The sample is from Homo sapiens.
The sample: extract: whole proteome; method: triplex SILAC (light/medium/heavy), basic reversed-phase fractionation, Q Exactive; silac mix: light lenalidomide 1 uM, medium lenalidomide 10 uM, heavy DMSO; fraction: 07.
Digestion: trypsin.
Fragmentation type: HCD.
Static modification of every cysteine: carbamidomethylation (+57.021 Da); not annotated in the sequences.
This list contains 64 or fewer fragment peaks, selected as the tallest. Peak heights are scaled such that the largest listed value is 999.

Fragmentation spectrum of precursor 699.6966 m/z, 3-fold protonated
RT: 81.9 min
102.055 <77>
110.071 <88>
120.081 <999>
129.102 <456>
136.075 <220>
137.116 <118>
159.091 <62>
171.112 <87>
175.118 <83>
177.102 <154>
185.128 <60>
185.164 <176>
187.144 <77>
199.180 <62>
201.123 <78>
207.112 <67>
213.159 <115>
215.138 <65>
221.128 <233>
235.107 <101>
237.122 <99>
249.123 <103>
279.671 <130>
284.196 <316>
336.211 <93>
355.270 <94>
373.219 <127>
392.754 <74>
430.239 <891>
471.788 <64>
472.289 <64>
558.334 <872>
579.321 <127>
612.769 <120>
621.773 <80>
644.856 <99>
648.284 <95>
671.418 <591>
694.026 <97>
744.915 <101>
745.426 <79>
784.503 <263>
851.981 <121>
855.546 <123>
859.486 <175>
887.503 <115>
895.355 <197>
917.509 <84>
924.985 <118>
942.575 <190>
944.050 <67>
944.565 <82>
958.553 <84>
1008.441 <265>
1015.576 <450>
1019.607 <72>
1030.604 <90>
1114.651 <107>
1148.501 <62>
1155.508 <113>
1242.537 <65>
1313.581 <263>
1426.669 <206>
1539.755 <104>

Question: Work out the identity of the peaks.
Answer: immonium E at 102.055, immonium F at 120.081, y_1 at 175.118, internal AL at 185.128, y_4-NH3²⁺ at 207.112, a_2 at 221.128, internal FS at 235.107, b_2 at 249.123, y_5²⁺ at 279.671, y_6²⁺ at 336.211, internal LIK at 355.270, y_3 at 373.219, y_7²⁺ at 392.754, y_4 at 430.239, y_9²⁺ at 471.788, y_9²⁺+i at 472.289, y_5 at 558.334, b_10-H2O²⁺ at 612.769, b_10²⁺ at 621.773, b_11-H2O²⁺ at 648.284, y_6 at 671.418, precursor-NH3³⁺ at 694.026, y_7 at 784.503, y_8 at 855.546, b_7 at 895.355, y_16²⁺ at 924.985, y_9 at 942.575, b_8 at 1008.441, b_9 at 1155.508, b_10 at 1242.537, b_11 at 1313.581, b_12 at 1426.669, b_13 at 1539.755

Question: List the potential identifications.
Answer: TFEDRMDLFSALIKGPTR
Match confidence: 99%
Other contenders: none

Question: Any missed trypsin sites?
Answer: Missed cleavage count: 2; located after R5 and K14.

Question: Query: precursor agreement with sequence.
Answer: The mass error is -2.1 ppm, as the calculated m/z is 699.6981.